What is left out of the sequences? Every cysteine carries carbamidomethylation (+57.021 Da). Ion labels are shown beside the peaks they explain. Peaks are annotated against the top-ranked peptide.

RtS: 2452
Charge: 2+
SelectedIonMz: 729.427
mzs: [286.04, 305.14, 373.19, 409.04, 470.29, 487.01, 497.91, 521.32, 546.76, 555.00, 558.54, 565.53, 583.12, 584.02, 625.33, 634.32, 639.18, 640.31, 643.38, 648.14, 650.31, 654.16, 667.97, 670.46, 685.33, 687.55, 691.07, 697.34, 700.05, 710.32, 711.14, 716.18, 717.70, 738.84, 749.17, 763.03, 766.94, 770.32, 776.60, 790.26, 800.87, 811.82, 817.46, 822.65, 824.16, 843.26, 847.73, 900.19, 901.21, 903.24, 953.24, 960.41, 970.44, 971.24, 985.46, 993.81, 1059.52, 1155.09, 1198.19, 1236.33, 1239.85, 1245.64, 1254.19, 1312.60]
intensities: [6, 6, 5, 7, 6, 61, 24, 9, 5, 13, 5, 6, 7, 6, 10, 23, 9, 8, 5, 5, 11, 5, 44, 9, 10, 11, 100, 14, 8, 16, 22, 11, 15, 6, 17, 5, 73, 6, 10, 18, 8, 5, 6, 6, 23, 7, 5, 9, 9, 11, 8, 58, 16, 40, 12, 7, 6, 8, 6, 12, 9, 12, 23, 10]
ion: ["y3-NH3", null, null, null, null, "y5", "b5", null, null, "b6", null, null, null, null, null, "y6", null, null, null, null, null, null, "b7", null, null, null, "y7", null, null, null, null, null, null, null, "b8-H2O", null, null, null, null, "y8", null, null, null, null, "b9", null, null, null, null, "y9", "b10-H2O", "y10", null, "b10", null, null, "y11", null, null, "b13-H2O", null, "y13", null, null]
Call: VIADVGLVGFPSVGK
Confidence: 0.99
Mods: none
Monoisotopic mass: 1456.8290 Da
Bond coverage: 8 of 14
Protein: GTPase Obg (obg, A0A2T5IKC8)
Neutral mass: 1456.839 Da
Stretches of unproven order: V1-I2, A3-D4, P11-K15

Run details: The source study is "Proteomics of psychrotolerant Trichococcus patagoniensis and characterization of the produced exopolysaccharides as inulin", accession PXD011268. The sample was obtained from Trichococcus patagoniensis. Recorded for this sample: strain: DSM 18806T; material: cells; treatment: growth at 0 °C; extract: French press lysate, in-gel tryptic digest; fraction: gel slice b. The proteins had been digested by trypsin. Instrument = LTQ Orbitrap; fragmentation = CID. MS2 resolution: low (0.5 m/z tolerance).